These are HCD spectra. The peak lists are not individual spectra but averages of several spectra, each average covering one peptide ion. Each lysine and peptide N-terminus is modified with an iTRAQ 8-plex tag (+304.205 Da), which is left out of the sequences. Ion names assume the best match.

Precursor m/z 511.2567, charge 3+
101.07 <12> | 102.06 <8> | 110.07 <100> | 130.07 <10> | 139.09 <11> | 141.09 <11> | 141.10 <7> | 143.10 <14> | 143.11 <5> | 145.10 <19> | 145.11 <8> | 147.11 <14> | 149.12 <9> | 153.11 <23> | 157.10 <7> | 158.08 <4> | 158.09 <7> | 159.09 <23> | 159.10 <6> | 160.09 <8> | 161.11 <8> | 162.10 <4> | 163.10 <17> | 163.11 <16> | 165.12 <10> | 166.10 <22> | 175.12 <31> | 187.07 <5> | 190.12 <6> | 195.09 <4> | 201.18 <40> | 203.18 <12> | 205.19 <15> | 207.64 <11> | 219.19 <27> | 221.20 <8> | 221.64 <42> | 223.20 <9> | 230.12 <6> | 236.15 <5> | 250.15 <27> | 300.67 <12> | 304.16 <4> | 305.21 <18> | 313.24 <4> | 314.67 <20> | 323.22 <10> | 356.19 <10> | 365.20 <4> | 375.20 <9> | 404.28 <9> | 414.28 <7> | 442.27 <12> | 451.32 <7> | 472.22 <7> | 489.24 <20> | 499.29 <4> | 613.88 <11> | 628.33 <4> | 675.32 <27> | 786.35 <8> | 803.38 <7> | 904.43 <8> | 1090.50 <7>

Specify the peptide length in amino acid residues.
A total of 10 residues.

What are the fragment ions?
101.07 (Q immonium); 102.06 (E immonium); 110.07 (H immonium); 158.09 (y1-NH3); 159.09 (W immonium); 175.12 (y1); 187.07 (int(GE)); 221.64 (b1++); 230.12 (int(TQ)); 250.15 (b2++); 304.16 (y2); 305.21 (cleaved tag); 314.67 (b3++); 356.19 (b4-H2O++); 365.20 (b4++); 375.20 (y3); 414.28 (a1); 442.27 (b1); 472.22 (y4-NH3); 489.24 (y4); 499.29 (b2); 628.33 (b3); 675.32 (y5); 786.35 (y6-NH3); 803.38 (y6); 904.43 (y7); 1090.50 (y9)

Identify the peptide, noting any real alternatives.
HGETQWNAER (confidence 99%)

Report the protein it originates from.
Probable phosphoglycerate mutase GpmB (gpmB, P0A7A2), residues 9 to 18.

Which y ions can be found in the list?
y1, y2, y3, y4, y5, y6, y7 and y9.

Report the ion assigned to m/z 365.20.
m/z 365.20 corresponds to b4++, i.e. the first 4 residues (HGET), charge 2+.